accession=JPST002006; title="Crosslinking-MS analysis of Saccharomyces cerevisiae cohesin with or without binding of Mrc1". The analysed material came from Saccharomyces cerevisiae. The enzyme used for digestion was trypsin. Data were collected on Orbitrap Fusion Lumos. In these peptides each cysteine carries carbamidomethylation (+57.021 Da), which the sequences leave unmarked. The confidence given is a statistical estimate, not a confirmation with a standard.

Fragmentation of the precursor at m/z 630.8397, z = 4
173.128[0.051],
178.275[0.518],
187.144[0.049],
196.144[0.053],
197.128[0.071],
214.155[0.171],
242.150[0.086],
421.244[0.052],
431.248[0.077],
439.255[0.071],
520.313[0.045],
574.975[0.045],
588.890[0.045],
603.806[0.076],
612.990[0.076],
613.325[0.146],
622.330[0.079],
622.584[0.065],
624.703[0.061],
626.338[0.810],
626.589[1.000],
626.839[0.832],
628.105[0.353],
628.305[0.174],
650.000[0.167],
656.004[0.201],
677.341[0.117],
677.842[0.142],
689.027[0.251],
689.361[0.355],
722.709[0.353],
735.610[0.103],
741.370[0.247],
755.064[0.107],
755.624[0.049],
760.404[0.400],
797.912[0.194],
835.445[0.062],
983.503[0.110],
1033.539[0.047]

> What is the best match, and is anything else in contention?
{"QILTVENKLQFETDRLSTTQR": "99%"}

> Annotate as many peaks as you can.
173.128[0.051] unassigned,
178.275[0.518] unassigned,
187.144[0.049] unassigned,
196.144[0.053] unassigned,
197.128[0.071] unassigned,
214.155[0.171] a2,
242.150[0.086] b2,
421.244[0.052] unassigned,
431.248[0.077] y7++,
439.255[0.071] b4-NH3,
520.313[0.045] b9++,
574.975[0.045] y14+++,
588.890[0.045] unassigned,
603.806[0.076] y10++,
612.990[0.076] y15+++,
613.325[0.146] y15+++ iso1,
622.330[0.079] unassigned,
622.584[0.065] unassigned,
624.703[0.061] unassigned,
626.338[0.810] precursor-H2O++++,
626.589[1.000] precursor-NH3++++,
626.839[0.832] precursor-NH3++++ iso1,
628.105[0.353] unassigned,
628.305[0.174] unassigned,
650.000[0.167] unassigned,
656.004[0.201] y16+++,
677.341[0.117] y11++,
677.842[0.142] y11++ iso1,
689.027[0.251] y17+++,
689.361[0.355] y17+++ iso1,
722.709[0.353] y18+++,
735.610[0.103] unassigned,
741.370[0.247] y12++,
755.064[0.107] unassigned,
755.624[0.049] unassigned,
760.404[0.400] y19+++,
797.912[0.194] y13++,
835.445[0.062] unassigned,
983.503[0.110] y16++,
1033.539[0.047] unassigned